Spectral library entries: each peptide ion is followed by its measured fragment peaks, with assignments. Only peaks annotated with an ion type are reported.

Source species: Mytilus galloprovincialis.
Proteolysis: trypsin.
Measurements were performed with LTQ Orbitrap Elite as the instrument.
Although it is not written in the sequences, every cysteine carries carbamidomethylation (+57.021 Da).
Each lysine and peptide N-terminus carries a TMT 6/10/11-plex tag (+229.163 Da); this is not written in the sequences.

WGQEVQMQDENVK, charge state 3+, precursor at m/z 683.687
101.070 10 Q immonium
102.055 12 E immonium
230.170 77 whole tag
376.276 65 y1
475.344 7 y2
601.329 30 b3
702.375 16 a4
718.427 12 y4
730.372 100 b4
801.446 11 a5
829.441 44 b5
833.450 9 y5
957.497 20 b6
961.510 10 y6
Probability: 99%

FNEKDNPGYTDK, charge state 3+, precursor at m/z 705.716
136.076 7 Y immonium
230.170 100 whole tag
318.145 4 internal-PGY
349.244 11 a1
376.276 49 y1
377.239 7 b1
473.288 5 y2-H2O
491.306 10 y2
592.353 32 y3
620.325 15 b3
755.416 15 y4
812.436 26 y5
909.487 76 y6
1005.511 7 y7-H2O
1023.534 32 y7
1092.607 28 b5
1138.556 8 y8
1206.649 29 b6
Probability: 99%